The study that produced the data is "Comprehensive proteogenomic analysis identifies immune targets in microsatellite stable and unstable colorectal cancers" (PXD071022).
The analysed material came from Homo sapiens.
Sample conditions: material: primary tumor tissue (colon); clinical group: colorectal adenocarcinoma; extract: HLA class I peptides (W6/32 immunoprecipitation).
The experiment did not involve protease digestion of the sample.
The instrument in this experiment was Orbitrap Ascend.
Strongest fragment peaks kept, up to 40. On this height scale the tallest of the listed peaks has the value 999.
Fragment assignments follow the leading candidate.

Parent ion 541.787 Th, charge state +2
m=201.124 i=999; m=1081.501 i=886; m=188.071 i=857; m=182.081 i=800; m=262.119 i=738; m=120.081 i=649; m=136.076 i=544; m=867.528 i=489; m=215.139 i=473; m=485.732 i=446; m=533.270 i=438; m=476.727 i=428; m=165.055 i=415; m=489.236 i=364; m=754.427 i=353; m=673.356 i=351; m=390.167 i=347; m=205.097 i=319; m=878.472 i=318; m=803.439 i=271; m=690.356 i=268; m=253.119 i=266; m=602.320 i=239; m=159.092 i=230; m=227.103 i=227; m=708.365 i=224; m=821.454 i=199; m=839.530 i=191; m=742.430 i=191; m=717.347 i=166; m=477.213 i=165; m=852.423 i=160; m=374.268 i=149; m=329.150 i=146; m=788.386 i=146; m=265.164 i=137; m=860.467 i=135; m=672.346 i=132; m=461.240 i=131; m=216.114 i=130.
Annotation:
205.097,y1 +W
262.119,y2 +G
708.365,b6
821.454,b7 +L
878.472,b8 +G
477.213,b4-NH3
690.356,b6-H2O
803.439,b7-H2O
860.467,b8-H2O
533.270,precursor-NH3(2+)
159.092,immonium W
ID: QHDLLTLGW - highly likely, 90%
Molecular formula: C50H75N13O14
Calculated mass: 1081.5556 Da
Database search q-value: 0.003
Species: Homo sapiens